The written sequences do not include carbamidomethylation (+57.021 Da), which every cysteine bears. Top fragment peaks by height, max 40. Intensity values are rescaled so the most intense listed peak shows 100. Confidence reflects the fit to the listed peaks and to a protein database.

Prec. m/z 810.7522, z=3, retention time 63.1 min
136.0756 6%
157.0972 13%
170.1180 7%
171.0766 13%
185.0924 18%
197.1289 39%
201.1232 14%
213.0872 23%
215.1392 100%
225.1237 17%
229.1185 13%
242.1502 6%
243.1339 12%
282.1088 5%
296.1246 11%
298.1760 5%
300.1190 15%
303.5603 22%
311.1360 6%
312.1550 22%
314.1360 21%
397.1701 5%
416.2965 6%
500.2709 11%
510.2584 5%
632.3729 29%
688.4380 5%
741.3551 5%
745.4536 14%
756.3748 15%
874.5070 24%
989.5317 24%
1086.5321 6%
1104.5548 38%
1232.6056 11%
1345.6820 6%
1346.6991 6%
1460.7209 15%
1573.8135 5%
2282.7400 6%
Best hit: EISPDTTLLDLQN[Deamidated]N[Deamidated]EISELRK (0.95)
Protein match: Biglycan (BGN, O46403)
Location: 91-111
Order not fixed by the main ion series: E1-I2, S3-L8, S17-E18, L19-K21
Annotation: a2 215.1392; y9 1104.5548; y5 632.3729; y8 989.5317; y7 874.5070; internal PD 213.0872; b3-18 312.1550; internal PDT 314.1360; internal SP 185.0924; b2-18 225.1237; internal SPD 300.1190; y12 1460.7209; internal IS 201.1232; y6 745.4536; internal SP-28 157.0972; internal LD 229.1185; b2 243.1339; y10 1232.6056; internal PDT-18 296.1246; y3 416.2965; y9-18 1086.5321; y11 1345.6820; internal LQ 242.1502; internal ISP 298.1760; internal SPD-18 282.1088; y13 1573.8135

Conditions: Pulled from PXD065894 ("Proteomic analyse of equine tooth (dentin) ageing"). The sample was sourced from Equus caballus. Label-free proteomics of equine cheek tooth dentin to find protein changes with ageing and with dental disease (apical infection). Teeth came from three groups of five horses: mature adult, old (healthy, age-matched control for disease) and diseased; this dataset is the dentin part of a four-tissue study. The protease used was trypsin. Instrument = Q Exactive HF.